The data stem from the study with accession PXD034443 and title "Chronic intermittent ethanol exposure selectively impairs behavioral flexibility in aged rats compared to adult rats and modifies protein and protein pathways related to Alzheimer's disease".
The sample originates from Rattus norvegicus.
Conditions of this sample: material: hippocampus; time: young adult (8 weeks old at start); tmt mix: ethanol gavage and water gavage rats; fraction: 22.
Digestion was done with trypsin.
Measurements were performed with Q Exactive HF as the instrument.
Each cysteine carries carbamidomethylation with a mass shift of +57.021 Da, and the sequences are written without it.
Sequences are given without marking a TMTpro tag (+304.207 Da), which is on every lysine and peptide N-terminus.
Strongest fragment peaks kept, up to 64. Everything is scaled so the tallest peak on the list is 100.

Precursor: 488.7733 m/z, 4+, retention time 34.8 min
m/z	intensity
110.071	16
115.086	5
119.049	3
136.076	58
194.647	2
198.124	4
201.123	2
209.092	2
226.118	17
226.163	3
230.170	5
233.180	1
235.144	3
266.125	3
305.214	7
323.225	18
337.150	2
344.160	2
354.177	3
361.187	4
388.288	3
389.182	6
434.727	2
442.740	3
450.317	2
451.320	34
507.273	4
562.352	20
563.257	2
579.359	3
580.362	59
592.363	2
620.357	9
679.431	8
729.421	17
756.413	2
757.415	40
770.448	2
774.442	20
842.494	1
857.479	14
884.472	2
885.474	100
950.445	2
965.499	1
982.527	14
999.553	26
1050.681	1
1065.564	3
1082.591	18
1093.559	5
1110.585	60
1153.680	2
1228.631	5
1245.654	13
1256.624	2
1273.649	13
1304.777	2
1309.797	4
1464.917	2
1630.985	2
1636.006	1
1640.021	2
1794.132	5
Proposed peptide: DSLHQPQYVEK
Probability correct: 99%
Molecular formula: C75[13C]14H140N18[15N]4O26
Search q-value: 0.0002
Measured neutral mass: 1951.064 Da
Residues whose order the peaks leave open: D1-S2
Peak labels: 451.320 [y1 +K], 226.163 [y1++], 580.362 [y2 +E], 679.431 [y3 +V], 842.494 [y4 +Y], 507.273 [b2 +DS], 620.357 [b3 +L], 757.415 [b4 +H], 885.474 [b5 +Q], 982.527 [b6 +P], 1110.585 [b7 +Q], 1273.649 [b8 +Y], 562.352 [y2-H2O], 434.727 [b5-NH3++], 965.499 [b6-NH3], 1093.559 [b7-NH3], 1256.624 [b8-NH3], 592.363 [a3], 729.421 [a4], 857.479 [a5], 1082.591 [a7], 1245.654 [a8], 198.124 [int(QP-CO)], 201.123 [int(SL)], 226.118 [int(QP)], 266.125 [int(HQ)], 354.177 [int(QPQ)], 389.182 [int(PQY)], 110.071 [imm. H], 136.076 [imm. Y], 305.214 [whole tag]